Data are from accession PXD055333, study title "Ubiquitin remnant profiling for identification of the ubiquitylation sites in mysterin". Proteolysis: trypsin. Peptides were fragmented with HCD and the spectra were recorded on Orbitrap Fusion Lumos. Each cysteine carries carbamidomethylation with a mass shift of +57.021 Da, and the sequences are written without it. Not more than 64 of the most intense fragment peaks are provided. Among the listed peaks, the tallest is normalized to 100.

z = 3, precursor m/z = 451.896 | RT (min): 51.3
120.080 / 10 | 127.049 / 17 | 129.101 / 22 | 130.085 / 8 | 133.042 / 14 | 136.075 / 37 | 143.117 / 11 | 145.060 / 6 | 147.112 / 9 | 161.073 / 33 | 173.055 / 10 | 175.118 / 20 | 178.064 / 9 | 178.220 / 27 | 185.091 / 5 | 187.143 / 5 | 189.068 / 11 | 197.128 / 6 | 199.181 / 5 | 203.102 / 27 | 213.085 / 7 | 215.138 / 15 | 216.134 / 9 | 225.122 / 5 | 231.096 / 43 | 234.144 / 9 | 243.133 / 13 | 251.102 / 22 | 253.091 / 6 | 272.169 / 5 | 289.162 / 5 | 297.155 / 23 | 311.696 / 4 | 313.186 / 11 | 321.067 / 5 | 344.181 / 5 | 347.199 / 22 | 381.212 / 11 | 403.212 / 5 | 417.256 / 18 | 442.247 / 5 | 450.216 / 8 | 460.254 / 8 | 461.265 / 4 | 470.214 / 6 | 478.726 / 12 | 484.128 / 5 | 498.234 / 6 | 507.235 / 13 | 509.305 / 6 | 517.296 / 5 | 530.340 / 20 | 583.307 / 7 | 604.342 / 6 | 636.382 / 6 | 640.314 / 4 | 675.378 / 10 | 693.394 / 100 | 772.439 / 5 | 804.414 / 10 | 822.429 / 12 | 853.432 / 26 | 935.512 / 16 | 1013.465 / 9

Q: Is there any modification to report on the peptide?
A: The answer is no.

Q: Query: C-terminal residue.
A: Residue: lysine (K).

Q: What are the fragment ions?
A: 120.080 = immonium F | 129.101 = y1-H2O | 130.085 = y1-NH3 | 147.112 = y1 | 161.073 = a2 | 189.068 = b2 | 216.134 = y2-H2O | 234.144 = y2 | 313.186 = internal PSK | 344.181 = internal TEL | 347.199 = y6^2 | 381.212 = y3 | 403.212 = y7-NH3^2 | 460.254 = internal PSKF | 478.726 = b9-NH3^2 | 509.305 = y4 | 583.307 = y10^2 | 640.314 = y11-NH3^2 | 675.378 = y6-H2O | 693.394 = y6 | 804.414 = y7-H2O | 822.429 = y7 | 935.512 = y8

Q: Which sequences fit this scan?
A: GMTELEPSKFSK
Estimated confidence: 99%